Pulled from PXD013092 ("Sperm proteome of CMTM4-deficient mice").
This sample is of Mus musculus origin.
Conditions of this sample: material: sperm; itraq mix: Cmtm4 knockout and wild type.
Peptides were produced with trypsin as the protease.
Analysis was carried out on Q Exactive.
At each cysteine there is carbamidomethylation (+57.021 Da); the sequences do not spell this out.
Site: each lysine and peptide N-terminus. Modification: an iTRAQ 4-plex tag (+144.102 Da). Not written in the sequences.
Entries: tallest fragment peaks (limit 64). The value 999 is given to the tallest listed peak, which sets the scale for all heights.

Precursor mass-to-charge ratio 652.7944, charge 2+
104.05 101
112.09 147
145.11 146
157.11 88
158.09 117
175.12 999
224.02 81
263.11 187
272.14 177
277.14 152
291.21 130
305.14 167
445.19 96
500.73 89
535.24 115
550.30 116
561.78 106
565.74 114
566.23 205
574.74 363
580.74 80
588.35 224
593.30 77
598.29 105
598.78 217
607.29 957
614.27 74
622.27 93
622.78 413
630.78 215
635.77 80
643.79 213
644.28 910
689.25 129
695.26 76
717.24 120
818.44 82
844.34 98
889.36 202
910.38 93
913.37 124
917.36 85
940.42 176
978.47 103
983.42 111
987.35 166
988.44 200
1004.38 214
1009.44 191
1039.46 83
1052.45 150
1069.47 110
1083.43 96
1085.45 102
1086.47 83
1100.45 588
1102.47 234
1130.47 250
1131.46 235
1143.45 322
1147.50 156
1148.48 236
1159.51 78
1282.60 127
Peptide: CCTESLVNR with a sodium ion in place of a proton (+21.982 Da); the site is not settled
Estimated confidence: 90%
Marked peaks:
immonium R-17	112.09
cleaved tag	145.11
y1-18	157.11
y1-17	158.09
y1	175.12
y2-17	272.14
a1	277.14
b1	305.14
y8^2	500.73
y5	588.35
precursor-18^2	643.79
precursor-17^2	644.28
a4	689.25
b4	717.24
a6	889.36
b6	917.36
y8-17	983.42
a8	1102.47
b8	1130.47